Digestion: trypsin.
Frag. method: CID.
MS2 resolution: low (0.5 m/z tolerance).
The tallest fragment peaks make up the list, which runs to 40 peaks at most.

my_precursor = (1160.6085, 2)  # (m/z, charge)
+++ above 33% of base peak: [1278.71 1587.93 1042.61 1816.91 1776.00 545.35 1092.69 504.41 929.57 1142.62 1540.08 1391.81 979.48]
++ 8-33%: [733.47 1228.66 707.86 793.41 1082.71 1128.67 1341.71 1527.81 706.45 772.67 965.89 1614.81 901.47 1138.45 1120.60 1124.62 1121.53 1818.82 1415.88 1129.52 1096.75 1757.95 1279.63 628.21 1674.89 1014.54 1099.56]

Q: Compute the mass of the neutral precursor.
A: 2319.202 Da, obtained as 2 × (m/z − 1.00728).

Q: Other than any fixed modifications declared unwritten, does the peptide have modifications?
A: Yes. Reportable: a TMT 6/10/11-plex tag on the N-terminus and a TMT 6/10/11-plex tag on K17.

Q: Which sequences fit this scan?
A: (tmt)-AEDTSPVIGELWSSDQK(tmt)
Estimated confidence: 99%

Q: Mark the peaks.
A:
504.41  y2+
706.45  y4+
793.41  y5+
979.48  y6+
1092.69  y7+
1278.71  y9+
1391.81  y10+
1587.93  y12+
1674.89  y13+
1776.00  y14+
545.35  b3+
733.47  b5+
929.57  b7+
1042.61  b8+
1099.56  b9+
1228.66  b10+
1341.71  b11+
1527.81  b12+
1614.81  b13+
1816.91  b15+
1757.95  y14-H2O+
901.47  a7+
1279.63  y9+ 13C

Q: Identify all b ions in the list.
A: b3, b5, b7, b8, b9, b10, b11, b12, b13 and b15.

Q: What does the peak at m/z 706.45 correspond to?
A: At m/z 706.45 the ion is y4+, which denotes the last 4 residues (SDQK), charge 1+.

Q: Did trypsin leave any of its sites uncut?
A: None.

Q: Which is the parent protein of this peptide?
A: Ankyrin repeat and LEM domain-containing protein 2 (Ankle2, Q6P1H6), residues 491 to 507.